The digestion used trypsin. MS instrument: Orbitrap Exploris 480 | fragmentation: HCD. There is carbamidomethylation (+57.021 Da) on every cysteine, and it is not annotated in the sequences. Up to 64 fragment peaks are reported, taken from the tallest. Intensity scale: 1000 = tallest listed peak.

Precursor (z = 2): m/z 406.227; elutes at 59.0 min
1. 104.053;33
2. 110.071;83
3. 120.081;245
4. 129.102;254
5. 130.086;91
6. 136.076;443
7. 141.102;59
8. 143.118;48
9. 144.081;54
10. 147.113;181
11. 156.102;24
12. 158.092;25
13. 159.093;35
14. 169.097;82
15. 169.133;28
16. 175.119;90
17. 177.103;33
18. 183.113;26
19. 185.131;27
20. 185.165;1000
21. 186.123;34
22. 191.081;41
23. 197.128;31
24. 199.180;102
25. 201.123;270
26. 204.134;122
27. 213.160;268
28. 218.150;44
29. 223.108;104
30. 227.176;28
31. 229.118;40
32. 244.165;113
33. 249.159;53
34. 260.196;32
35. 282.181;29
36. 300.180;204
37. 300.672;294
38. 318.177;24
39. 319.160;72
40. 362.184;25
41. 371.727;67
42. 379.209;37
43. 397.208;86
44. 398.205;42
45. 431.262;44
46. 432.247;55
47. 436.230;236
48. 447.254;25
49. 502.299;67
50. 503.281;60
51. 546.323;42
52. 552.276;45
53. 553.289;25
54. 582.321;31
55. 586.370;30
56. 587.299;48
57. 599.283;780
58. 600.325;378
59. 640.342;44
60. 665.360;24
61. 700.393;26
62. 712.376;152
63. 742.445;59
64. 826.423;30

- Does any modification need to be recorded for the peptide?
  No, none to report.

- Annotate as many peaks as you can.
  imm. F (120.08) | imm. Y (136.08) | y1-NH3 (158.09) | y1 (175.12) | a2 (185.17) | b2 (213.16) | y3-NH3 (362.18) | y3 (379.21) | y4 (436.23) | y6 (712.38)

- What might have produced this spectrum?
  * VLYGFGR (prob. 98%)

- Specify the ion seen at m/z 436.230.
  The ion observed at m/z 436.230 is y4. It represents the last 4 residues (GFGR), charge 1+.

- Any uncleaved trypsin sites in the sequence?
  No site was missed.